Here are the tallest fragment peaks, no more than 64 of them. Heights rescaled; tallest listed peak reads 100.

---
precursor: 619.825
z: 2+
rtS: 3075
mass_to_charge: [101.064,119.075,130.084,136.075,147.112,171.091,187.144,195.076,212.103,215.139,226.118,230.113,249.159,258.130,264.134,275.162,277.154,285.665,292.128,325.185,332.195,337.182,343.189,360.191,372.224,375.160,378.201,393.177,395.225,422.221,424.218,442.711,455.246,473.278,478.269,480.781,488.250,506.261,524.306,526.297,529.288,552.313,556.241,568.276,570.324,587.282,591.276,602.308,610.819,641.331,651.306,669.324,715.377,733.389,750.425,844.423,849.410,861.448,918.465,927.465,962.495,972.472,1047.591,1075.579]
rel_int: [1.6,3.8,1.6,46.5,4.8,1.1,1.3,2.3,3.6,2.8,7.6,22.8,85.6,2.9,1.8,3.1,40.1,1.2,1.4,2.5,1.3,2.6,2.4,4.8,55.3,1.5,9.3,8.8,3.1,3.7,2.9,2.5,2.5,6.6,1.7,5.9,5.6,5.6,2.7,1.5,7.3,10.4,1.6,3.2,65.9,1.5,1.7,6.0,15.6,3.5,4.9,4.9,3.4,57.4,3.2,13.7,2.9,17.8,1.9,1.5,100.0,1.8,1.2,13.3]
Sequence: YLTQYPTPQK, probability 99%
PTMs: none
Formula: C58H87N13O17
Backbone bonds with an ion: 7 of 9
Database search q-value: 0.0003
Precursor neutral mass: 1237.635 Da
Residues the ladder does not order: P6-T7, P8-Q9
Fragment matches: 147.112 y(1), 372.224 y(3), 570.324 y(5), 285.665 y(5)(2+), 733.389 y(6), 861.448 y(7), 962.495 y(8), 1075.579 y(9), 277.154 b(2), 378.201 b(3), 506.261 b(4), 669.324 b(5), 130.084 y(1)-NH3, 552.313 y(5)-H2O, 715.377 y(6)-H2O, 844.423 y(7)-NH3, 422.221 y(7)-H2O(2+), 529.288 y(9)-H2O(2+), 360.191 b(3)-H2O, 488.250 b(4)-H2O, 849.410 b(7)-H2O, 249.159 a(2), 478.269 a(4), 641.331 a(5), 610.819 precursor-H2O(2+), 187.144 internal-LT-CO, 212.103 internal-TQ-H2O, 215.139 internal-LT, 226.118 internal-PQ, 230.113 internal-TQ, 264.134 internal-QY-CO, 292.128 internal-QY, 393.177 internal-TQY, 424.218 internal-PTPQ, 136.075 immonium Y

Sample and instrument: The peptides result from digestion with trypsin. What were the spectra measured on? LTQ Orbitrap Elite.